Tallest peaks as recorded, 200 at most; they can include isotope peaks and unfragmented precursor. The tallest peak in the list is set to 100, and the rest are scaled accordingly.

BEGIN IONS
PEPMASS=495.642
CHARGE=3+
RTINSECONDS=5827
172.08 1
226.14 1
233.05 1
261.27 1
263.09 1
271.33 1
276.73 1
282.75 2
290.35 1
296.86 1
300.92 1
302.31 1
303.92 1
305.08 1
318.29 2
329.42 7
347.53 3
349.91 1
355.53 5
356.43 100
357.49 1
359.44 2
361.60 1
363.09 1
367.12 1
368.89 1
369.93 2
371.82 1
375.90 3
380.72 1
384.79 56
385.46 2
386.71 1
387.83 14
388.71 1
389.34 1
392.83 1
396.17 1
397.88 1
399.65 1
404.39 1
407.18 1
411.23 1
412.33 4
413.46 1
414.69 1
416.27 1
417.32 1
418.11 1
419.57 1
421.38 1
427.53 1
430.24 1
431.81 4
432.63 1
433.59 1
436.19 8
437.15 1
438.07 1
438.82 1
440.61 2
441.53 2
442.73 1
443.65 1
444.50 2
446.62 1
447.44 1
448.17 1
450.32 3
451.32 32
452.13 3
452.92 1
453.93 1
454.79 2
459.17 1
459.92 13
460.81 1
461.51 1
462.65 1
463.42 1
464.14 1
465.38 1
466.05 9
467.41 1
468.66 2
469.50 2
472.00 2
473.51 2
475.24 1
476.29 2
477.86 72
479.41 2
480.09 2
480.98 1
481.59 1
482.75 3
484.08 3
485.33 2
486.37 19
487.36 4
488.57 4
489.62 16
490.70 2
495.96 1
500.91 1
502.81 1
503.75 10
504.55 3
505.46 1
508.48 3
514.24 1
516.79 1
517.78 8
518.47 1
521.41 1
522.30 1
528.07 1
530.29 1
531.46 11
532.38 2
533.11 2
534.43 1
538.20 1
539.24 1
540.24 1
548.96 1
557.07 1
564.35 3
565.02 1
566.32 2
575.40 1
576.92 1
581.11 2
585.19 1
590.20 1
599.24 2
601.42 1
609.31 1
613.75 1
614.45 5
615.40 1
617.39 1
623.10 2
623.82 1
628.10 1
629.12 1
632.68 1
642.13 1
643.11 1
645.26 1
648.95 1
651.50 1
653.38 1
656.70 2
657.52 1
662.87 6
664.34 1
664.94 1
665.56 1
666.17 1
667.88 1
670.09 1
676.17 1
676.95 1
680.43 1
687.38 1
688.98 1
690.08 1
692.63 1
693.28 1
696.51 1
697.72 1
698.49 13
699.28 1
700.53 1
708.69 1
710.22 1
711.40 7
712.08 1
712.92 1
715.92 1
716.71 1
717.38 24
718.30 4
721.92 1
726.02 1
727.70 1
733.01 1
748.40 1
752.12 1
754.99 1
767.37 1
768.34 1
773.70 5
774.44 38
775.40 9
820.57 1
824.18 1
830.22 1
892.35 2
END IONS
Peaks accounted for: 451.32 -> y1+, 614.45 -> y2+, 711.40 -> y3+, 356.43 -> y3++, 384.79 -> y4++, 477.86 -> y5++, 531.46 -> b2+, 717.38 -> b3+, 774.44 -> b4+, 387.83 -> b4++, 517.78 -> b6++, 489.62 -> parent-H2O+++, 452.13 -> y1+ 13C, 532.38 -> b2+ 13C, 615.40 -> y2+ 13C, 718.30 -> b3+ 13C, 775.40 -> b4+ 13C
Interpretation: (tmtpro)-LIWGPYK(tmtpro)
Est. probability: 99%
Other candidates: none
Calculated mass: 1483.9048 Da | Share of listed intensity explained: 59% | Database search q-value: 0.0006 | Protein: Protein transport protein Sec31A (SEC31A, O94979) | Position in protein: 72-78 | Observed mass: 1483.904 Da | Order taken from the database: L1-I2

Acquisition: Biological source: Homo sapiens. Recorded for this sample: material: cultured cells; health: pancreatic ductal adenocarcinoma (KRAS mutant); extract: total peptides (global proteome); multiplexed conditions: SCH772984 1 uM vs vehicle (DMSO), 1 h and 24 h; fraction: 15. Protease used: trypsin. Setup: Orbitrap Fusion Lumos, CID. MS2 resolution: low (0.5 m/z tolerance).